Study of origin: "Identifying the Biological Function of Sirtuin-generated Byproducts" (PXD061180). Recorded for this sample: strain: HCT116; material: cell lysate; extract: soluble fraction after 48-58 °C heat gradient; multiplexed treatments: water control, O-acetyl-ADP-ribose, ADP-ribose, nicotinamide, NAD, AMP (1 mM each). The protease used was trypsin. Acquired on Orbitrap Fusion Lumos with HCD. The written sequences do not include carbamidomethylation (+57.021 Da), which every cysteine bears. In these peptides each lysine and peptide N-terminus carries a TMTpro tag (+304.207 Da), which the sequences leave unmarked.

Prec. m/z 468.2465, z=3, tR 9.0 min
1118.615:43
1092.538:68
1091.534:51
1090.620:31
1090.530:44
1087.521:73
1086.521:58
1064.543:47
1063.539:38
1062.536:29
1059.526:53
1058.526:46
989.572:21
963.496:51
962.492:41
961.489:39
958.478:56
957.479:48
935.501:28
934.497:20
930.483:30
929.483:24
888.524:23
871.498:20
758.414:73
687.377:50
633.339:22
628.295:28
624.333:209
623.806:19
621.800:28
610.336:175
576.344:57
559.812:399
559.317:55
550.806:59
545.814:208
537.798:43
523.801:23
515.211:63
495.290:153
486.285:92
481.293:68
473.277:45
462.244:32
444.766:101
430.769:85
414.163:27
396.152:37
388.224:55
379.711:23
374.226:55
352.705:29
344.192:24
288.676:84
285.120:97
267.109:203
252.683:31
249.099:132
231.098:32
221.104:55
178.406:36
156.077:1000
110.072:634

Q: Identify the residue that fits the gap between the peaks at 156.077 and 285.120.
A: With a residue mass of 129.043, glutamate (E) matches the gap of 129.043.

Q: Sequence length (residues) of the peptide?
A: Residue count: 9.

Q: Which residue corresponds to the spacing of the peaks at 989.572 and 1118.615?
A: A difference of 129.043 is observed; it matches glutamate (E), residue mass 129.043.

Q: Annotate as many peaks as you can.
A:
110.072,H immonium
156.077,y1
231.098,internal TE
267.109,y2-H2O
285.120,y2
288.676,b2²⁺
344.192,b3-NH3²⁺
352.705,b3²⁺
379.711,b4-NH3²⁺
388.224,b4²⁺
396.152,y3-H2O
414.163,y3
444.766,b5²⁺
462.244,precursor-H2O³⁺
486.285,b6-H2O²⁺
495.290,b6²⁺
515.211,y4
550.806,b7-H2O²⁺
559.317,b2-NH3
559.812,b7²⁺
576.344,b2
624.333,b8²⁺
628.295,y5
687.377,b3-NH3
758.414,b4-NH3
871.498,b5-NH3
888.524,b5
989.572,b6
1090.620,a7
1118.615,b7

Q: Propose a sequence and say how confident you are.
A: RDQALTEEH
Certainty: 99%

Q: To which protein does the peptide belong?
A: Alpha-actinin-1 (ACTN1, P12814), residues 614 to 622.

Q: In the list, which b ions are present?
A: b2, b3, b4, b5, b6, b7 and b8.

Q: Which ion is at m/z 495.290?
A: That's b6²⁺ at m/z 495.290, in other words the first 6 residues (RDQALT), charge 2+.

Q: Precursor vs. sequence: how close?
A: Against the calculated m/z of 468.2464, the error is +0.3 ppm.